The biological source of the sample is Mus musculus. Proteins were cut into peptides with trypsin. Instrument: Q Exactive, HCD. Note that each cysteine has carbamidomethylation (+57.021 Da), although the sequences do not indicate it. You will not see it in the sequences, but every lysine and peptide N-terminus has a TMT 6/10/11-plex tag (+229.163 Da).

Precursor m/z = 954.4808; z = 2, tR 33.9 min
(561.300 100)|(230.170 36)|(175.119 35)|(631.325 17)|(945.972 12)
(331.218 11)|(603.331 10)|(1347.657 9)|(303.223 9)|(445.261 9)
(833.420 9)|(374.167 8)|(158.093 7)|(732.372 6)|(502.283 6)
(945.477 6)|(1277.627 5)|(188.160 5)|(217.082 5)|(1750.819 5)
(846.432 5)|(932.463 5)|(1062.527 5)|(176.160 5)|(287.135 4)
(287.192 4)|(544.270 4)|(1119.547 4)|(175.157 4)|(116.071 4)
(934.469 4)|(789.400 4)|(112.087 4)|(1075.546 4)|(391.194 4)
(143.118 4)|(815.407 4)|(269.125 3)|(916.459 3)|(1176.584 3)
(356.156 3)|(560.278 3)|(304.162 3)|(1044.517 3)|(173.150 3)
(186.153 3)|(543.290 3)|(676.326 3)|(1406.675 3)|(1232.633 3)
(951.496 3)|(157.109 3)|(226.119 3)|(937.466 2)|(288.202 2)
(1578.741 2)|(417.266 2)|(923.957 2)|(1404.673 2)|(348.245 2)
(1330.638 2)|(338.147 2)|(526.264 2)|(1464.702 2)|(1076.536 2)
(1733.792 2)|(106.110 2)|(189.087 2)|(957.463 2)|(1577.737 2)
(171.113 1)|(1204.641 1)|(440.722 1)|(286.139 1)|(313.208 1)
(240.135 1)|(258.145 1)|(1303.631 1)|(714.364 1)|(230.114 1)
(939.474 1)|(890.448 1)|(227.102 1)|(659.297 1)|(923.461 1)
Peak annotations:
| m/z | ion |
|---|---|
| 175.12 | y_1 |
| 304.16 | y_2 |
| 391.19 | y_3 |
| 561.30 | y_5 |
| 676.33 | y_6 |
| 846.43 | y_8 |
| 1075.55 | y_10 |
| 1176.58 | y_11 |
| 1277.63 | y_12 |
| 1406.68 | y_13 |
| 1577.74 | y_15 |
| 331.22 | b_1 |
| 445.26 | b_2 |
| 502.28 | b_3 |
| 631.33 | b_4 |
| 732.37 | b_5 |
| 833.42 | b_6 |
| 934.47 | b_7 |
| 1062.53 | b_8 |
| 1119.55 | b_9 |
| 1232.63 | b_10 |
| 1347.66 | b_11 |
| 1404.67 | b_12 |
| 157.11 | y_1-H2O |
| 158.09 | y_1-NH3 |
| 287.14 | y_2-NH3 |
| 374.17 | y_3-NH3 |
| 543.29 | y_5-H2O |
| 544.27 | y_5-NH3 |
| 659.30 | y_6-NH3 |
| 957.46 | y_9-NH3 |
| 714.36 | b_5-H2O |
| 815.41 | b_6-H2O |
| 916.46 | b_7-H2O |
| 1044.52 | b_8-H2O |
| 1330.64 | b_11-NH3 |
| 303.22 | a_1 |
| 417.27 | a_2 |
| 603.33 | a_4 |
| 1204.64 | a_10 |
| 945.48 | prec-H2O^2 |
| 945.97 | prec-NH3^2 |
| 143.12 | internal-GL-CO |
| 171.11 | internal-GL |
| 189.09 | internal-SE-CO |
| 217.08 | internal-SE |
| 230.11 | internal-TQ |
| 240.14 | internal-GLS-H2O |
| 258.15 | internal-GLS |
| 286.14 | internal-GLD |
| 112.09 | imm. R-NH3 |
| 230.17 | cleaved tag |
| 1578.74 | y_15+i |
Peptide call: TNGETTTQGLDGLSER
ID confidence: high
Modifications: only the fixed ones; Molecular formula: C74[13C]4H131N22[15N]O32; Calculated mass: 1906.9435 Da; Error: +1.9 ppm; Matched intensity: 82%; Bond coverage: 15 of 15; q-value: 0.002; Specificity: one end was not made by the enzyme